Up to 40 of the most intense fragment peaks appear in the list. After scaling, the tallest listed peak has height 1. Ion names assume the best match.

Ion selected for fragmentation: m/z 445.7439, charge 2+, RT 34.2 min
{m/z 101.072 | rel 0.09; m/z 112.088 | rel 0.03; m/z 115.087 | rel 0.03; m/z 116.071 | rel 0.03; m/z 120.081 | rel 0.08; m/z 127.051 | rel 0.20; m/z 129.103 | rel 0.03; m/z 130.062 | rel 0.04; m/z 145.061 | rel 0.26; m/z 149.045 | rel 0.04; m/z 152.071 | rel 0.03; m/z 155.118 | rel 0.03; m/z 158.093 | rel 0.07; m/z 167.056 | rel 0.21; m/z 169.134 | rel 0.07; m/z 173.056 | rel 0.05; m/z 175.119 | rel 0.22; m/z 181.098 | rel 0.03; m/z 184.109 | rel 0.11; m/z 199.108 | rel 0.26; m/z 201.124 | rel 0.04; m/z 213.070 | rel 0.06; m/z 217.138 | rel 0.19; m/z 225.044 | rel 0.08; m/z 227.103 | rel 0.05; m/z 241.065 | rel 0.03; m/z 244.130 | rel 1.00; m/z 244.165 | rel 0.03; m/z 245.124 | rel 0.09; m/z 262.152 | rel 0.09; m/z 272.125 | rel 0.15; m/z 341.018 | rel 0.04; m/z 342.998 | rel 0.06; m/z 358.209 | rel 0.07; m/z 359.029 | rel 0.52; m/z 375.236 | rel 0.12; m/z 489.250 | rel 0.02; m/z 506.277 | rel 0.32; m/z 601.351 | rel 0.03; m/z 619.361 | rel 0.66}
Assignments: 175.119 -> y1 +R, 262.152 -> y2 +S, 375.236 -> y3 +I, 506.277 -> y4 +M, 619.361 -> y5 +L, 173.056 -> b1 +[Carbamidomethyl]-D, 272.125 -> b2 +V, 158.093 -> y1-NH3, 245.124 -> y2-NH3, 358.209 -> y3-NH3, 489.250 -> y4-NH3, 601.351 -> y5-H2O, 145.061 -> a1, 244.130 -> a2, 201.124 -> int IS, 112.088 -> Imm-R-NH3
Match: [Carbamidomethyl]-DVLMISR [0.85]; alternatively D[Carbamidomethyl]VLMISR [0.05]
Too few site-determining ions to place the modification firmly.
Mods: carbamidomethylation on the N-terminus | Calculated mass: 889.4691 Da | Mass error: +4.6 ppm | Explained intensity: 58% | Bond coverage: 6 of 6 | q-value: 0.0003 | Measured neutral mass: 889.473 Da | Order taken from the database: none

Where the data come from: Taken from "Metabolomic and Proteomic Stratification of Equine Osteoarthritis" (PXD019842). The material is from Equus caballus. The peptides come from proteins digested with trypsin. The instrument used was Q Exactive.